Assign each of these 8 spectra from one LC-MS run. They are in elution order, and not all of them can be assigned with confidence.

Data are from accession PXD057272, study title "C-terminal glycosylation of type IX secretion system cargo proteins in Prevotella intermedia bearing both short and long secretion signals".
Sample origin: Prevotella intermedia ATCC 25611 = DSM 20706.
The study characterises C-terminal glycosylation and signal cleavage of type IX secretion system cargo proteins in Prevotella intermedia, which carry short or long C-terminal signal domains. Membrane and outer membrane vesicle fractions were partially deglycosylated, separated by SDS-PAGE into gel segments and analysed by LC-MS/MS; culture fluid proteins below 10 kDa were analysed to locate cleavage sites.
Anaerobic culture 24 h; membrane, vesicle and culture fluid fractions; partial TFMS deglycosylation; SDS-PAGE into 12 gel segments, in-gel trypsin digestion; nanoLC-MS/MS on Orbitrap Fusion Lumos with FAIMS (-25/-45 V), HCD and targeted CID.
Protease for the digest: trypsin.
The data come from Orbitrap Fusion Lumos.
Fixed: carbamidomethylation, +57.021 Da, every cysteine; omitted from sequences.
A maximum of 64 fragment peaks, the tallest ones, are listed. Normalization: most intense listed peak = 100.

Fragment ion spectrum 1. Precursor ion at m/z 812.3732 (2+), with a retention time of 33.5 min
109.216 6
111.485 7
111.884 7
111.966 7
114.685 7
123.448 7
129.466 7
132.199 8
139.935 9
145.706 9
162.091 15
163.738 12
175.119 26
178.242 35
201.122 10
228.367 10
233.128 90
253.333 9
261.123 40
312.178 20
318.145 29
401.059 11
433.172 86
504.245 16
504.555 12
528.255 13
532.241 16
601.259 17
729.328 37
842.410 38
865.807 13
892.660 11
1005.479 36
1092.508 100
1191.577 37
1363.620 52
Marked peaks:
ion	m/z
y1	175.119
y2	312.178
y4	528.255
y6	729.328
y7	842.410
y8	1005.479
y9	1092.508
y10	1191.577
y12	1363.620
b2	261.123
b3	318.145
b4	433.172
b5	532.241
b6-H2O	601.259
a2	233.128
a5	504.245
internal-LS	201.122
Peptide call: [+26.0157]-AYGDVSYLSNSEHR [fairly high]
Explained intensity: 77% | Measured neutral mass: 1622.732 Da

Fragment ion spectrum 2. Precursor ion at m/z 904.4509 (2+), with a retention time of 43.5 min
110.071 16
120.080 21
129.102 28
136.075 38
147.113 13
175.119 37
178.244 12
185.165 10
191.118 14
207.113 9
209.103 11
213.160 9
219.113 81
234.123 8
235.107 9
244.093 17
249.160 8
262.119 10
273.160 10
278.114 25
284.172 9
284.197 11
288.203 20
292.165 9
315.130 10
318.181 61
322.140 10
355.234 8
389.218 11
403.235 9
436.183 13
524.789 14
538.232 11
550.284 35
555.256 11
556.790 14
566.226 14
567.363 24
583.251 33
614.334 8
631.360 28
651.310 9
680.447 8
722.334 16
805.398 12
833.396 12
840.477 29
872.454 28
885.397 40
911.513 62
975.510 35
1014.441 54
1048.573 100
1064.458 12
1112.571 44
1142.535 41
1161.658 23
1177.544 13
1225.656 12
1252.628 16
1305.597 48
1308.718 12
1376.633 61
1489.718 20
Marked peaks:
ion	m/z
y1	175.119
y2	288.203
y4	550.284
y6	722.334
y7	885.397
y8	1014.441
y9	1142.535
y10	1305.597
y11	1376.633
y12	1489.718
b2	219.113
b3	318.181
a2	191.118
internal-VI-CO	185.165
internal-AY-CO	207.113
internal-VI	213.160
internal-AY	235.107
internal-AVI	284.197
internal-YK	292.165
internal-AVIA	355.234
Imm-F	120.080
Imm-Y	136.075
Peptide call: FAVIAYKEYGDMMLR via the M+1 peak [high]
Explained intensity: 45% | Measured neutral mass: 1806.887 Da (M+1 peak)

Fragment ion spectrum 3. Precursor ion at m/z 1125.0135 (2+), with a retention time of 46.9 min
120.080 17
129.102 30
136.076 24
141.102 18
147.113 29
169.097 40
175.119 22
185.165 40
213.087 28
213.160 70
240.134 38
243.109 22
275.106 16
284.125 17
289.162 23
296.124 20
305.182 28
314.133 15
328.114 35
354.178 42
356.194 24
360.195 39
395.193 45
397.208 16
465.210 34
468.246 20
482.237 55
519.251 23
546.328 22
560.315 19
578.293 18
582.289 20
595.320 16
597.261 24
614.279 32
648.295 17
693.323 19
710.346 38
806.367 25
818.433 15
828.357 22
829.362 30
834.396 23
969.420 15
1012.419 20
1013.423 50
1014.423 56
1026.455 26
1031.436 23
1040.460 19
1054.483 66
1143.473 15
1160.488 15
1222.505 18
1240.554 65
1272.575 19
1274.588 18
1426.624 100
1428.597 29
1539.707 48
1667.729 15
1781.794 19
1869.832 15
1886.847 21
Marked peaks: nothing assigned
Peptide call: no reliable match
Measured neutral mass: 2248.012 Da

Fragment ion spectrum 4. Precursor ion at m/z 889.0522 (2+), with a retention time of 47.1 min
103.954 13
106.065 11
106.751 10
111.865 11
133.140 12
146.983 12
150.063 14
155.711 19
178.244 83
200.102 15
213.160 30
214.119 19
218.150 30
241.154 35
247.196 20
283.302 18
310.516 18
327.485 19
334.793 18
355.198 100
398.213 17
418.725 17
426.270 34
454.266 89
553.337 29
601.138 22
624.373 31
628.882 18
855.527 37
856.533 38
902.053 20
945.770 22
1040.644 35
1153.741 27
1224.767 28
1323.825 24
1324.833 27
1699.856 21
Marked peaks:
ion	m/z
y2	218.150
y9	855.527
y11	1040.644
y12	1153.741
y13	1224.767
y14	1323.825
b2	241.154
b3	355.198
b4	454.266
b5	553.337
b6	624.373
a2	213.160
a4	426.270
internal-NV	214.119
y9+i	856.533
y14+i	1324.833
Peptide call: [+26.0157]-TLNVVAIGKPISVGAIAK [low]
Measured neutral mass: 1776.090 Da

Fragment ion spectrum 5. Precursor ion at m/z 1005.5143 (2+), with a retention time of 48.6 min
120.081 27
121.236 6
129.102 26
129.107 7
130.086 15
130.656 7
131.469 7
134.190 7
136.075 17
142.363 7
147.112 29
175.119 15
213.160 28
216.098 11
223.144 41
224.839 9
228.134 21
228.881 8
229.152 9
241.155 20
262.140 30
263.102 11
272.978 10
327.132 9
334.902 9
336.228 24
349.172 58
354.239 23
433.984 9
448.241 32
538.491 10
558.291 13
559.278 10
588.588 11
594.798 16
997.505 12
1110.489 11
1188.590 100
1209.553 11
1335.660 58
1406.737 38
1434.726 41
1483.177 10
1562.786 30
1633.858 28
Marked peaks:
ion	m/z
y1	147.112
y2	262.140
y3	349.172
y4	448.241
b2	241.155
b3	354.239
b10	1188.590
b10²⁺	594.798
b11	1335.660
b12	1434.726
b13	1562.786
y1-H2O	129.102
y1-NH3	130.086
y5-H2O	558.291
y5-NH3	559.278
b2-H2O	223.144
b3-H2O	336.228
a2	213.160
a12	1406.737
internal-VQ	228.134
internal-DF	263.102
Imm-F	120.081
Imm-Y	136.075
Peptide call: [+26.0157]-ITIVADRDYDFVQVSDK [fairly high]
Explained intensity: 76% | Measured neutral mass: 2009.014 Da

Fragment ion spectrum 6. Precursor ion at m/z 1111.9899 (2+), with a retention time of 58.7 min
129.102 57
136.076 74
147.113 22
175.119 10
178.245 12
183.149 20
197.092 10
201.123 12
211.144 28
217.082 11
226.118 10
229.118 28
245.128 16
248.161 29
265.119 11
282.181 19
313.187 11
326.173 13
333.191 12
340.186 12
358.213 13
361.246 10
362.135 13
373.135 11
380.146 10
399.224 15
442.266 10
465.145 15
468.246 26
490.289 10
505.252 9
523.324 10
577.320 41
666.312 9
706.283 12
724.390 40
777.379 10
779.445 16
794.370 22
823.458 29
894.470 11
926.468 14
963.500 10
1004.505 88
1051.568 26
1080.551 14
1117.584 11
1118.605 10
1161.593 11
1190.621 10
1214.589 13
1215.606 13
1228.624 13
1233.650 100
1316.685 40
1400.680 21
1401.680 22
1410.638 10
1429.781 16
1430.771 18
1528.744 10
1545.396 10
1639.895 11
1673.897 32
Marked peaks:
ion	m/z
y1	147.113
y2	248.161
y3	361.246
y4	490.289
y5	577.320
y6	724.390
y7	823.458
y9	1051.568
y10	1214.589
y11	1400.680
y12	1528.744
y1-H2O	129.102
internal-DYT-H2O	362.135
internal-DEQ	373.135
internal-DYT	380.146
internal-WM[+31.9898]D	465.145
Imm-Y	136.076
y11+i	1401.680
Peptide call: ADYTDEQWM[+31.9898]DIVFSELTK [fairly high]
Explained intensity: 35% | Measured neutral mass: 2221.965 Da

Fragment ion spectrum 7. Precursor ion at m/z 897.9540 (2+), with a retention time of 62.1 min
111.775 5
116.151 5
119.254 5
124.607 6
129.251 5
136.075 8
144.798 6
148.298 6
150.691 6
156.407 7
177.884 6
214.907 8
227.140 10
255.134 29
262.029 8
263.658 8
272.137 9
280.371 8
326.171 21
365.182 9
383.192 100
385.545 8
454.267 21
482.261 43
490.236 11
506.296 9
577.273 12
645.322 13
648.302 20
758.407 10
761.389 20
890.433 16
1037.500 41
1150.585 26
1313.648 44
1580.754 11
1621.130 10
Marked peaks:
ion	m/z
y4	490.236
y5	577.273
y6	648.302
y7	761.389
y8	890.433
y9	1037.500
y10	1150.585
y11	1313.648
b2	255.134
b3	326.171
b4	383.192
b5	482.261
b6	645.322
b7	758.407
y2-NH3	272.137
b4-H2O	365.182
a2	227.140
a5	454.267
Imm-Y	136.075
Peptide call: [+26.0157]-LDAGVYLFELASSNNR [fairly high]
Explained intensity: 79% | Measured neutral mass: 1793.893 Da

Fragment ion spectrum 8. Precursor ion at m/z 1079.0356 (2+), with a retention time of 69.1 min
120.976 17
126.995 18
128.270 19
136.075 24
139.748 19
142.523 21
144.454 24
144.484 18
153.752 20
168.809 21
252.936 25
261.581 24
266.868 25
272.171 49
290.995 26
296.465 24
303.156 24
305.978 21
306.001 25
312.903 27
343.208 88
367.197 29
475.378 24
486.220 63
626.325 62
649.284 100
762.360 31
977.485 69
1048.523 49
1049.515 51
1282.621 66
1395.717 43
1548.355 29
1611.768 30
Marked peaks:
ion	m/z
y2	272.171
y3	343.208
y6	626.325
y9	977.485
y10	1048.523
y12	1282.621
y13	1395.717
b5	486.220
b6	649.284
b7	762.360
Imm-Y	136.075
Peptide call: [+26.0157]-SGVTDYLLSFAGFFPADAPR [very low]
Measured neutral mass: 2156.057 Da